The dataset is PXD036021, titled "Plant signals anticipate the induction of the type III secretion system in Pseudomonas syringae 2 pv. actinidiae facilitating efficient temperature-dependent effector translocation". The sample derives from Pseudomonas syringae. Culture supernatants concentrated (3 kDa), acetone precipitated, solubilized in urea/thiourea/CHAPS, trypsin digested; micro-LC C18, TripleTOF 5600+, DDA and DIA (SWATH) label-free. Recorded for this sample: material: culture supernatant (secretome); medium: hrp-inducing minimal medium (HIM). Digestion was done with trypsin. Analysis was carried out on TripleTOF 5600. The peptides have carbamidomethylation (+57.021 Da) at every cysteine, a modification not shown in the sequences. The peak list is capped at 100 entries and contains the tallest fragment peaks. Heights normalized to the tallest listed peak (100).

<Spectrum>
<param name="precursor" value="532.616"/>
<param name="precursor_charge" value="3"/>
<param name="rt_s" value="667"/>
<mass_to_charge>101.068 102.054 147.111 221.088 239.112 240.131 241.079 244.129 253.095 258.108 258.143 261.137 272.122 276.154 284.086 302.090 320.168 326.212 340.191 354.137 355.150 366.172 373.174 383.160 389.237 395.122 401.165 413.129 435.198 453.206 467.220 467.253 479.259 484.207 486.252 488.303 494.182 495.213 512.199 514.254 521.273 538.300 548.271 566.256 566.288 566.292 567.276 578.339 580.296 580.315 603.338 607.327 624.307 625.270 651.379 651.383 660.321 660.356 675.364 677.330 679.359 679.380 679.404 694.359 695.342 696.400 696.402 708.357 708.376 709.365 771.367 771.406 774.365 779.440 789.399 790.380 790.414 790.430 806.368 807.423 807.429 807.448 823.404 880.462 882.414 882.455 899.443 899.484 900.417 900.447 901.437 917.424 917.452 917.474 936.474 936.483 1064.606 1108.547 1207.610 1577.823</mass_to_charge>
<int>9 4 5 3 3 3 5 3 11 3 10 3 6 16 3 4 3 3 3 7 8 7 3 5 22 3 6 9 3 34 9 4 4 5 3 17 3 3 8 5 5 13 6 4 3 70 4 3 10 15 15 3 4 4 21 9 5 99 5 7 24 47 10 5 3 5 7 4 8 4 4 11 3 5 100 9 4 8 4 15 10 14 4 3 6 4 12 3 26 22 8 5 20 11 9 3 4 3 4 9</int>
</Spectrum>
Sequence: VTHDLLQEGDVIEK [confident]
Intensity explained: 60%
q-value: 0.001
Marked peaks:
147.111  y1+ +K
276.154  y2+ +E
389.237  y3+ +I
488.303  y4+ +V
603.338  y5+ +D
660.356  y6+ +G
789.399  y7+ +E
917.452  y8+ +Q
453.206  b4+
566.292  b5+ +L
679.380  b6+ +L
340.191  b6++
807.429  b7+ +Q
936.483  b8+ +E
1108.547  b10+ +GD
1207.610  b11+ +V
258.143  y2-H2O+
899.443  y8-H2O+
900.417  y8-NH3+
320.168  b3-H2O+
435.198  b4-H2O+
790.414  b7-NH3+
538.300  a5+
651.379  a6+
779.440  a7+
239.112  internal TH
253.095  internal HD
258.108  internal QE
272.122  internal GDV
354.137  internal THD
401.165  internal EGDV
467.220  internal THDL
479.259  internal HDLL
102.054  imm E